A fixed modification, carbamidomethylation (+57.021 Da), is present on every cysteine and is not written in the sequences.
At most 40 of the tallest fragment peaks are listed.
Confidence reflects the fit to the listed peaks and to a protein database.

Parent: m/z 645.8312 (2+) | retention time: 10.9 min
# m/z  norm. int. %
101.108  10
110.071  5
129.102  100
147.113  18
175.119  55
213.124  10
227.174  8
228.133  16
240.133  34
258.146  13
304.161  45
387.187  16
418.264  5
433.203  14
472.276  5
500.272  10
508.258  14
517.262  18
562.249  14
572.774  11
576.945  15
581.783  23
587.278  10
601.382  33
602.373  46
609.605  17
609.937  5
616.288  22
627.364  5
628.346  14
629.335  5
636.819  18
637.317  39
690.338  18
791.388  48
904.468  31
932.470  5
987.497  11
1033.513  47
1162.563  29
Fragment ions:
175.119 → y1
304.161 → y2
433.203 → y3
562.249 → y4
690.338 → y5
791.388 → y6
904.468 → y7
1033.513 → y8
517.262 → y8^2
1162.563 → y9
581.783 → y9^2
258.146 → b2
387.187 → b3
500.272 → b4
987.497 → b8
508.258 → y8-H2O^2
572.774 → y9-H2O^2
240.133 → b2-H2O
101.108 → a1
472.276 → a4
636.819 → precursor-H2O^2
637.317 → precursor-NH3^2
Likeliest peptide: KEEITKEEER 99%
Modifications: none
Precursor error: +1.2 ppm
Explained intensity: 61%
From protein: RNA-binding protein 26 (RBM26, Q5T8P6)
Protein's organism: Homo sapiens

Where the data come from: In terms of species, the sample is from Homo sapiens. enzyme=trypsin. Fragmentation technique: HCD.